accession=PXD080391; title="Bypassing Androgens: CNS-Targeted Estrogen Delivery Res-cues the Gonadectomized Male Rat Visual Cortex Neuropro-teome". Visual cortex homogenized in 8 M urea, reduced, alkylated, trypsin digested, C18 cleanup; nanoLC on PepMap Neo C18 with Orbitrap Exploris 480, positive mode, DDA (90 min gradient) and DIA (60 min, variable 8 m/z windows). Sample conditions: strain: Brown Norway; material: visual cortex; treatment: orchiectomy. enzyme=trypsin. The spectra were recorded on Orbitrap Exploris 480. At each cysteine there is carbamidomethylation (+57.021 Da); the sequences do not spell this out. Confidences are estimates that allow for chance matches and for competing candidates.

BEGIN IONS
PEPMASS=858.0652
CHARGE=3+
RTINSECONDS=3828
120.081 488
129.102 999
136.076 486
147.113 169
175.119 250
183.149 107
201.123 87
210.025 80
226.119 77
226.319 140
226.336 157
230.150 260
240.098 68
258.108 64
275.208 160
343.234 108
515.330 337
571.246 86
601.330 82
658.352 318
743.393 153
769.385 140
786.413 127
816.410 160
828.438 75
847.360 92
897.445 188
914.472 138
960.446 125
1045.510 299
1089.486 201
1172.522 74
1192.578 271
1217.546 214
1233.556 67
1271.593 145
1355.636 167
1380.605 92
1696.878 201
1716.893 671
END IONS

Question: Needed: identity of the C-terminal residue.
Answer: Lysine, symbol K.

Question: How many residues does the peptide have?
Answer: Residue count: 22.

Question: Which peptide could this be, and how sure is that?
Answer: TKIDCDNLEQYFMQQGGGPDKK (confidence 99%)

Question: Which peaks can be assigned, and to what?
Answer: 147.113 y1 +K; 275.208 y2 +K; 601.330 y6; 658.352 y7 +G; 786.413 y8 +Q; 914.472 y9 +Q; 1045.510 y10 +M; 1192.578 y11 +F; 1355.636 y12 +Y; 230.150 b2 +TK; 343.234 b3 +I; 847.360 b7; 960.446 b8 +L; 1089.486 b9 +E; 1217.546 b10 +Q; 1380.605 b11 +Y; 129.102 y1-H2O; 769.385 y8-NH3; 897.445 y9-NH3; 240.098 int. EQ-H2O; 258.108 int. EQ; 120.081 Imm-F; 136.076 Imm-Y

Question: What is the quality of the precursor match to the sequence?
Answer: The calculated m/z equals 858.0651; accordingly, the error equals +0.2 ppm.

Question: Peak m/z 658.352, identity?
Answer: The signal at m/z 658.352 corresponds to y7, namely the last 7 residues (GGGPDKK), charge 1+.

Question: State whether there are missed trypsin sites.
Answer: Yes, 2; the enzyme did not cut after K2 and K21.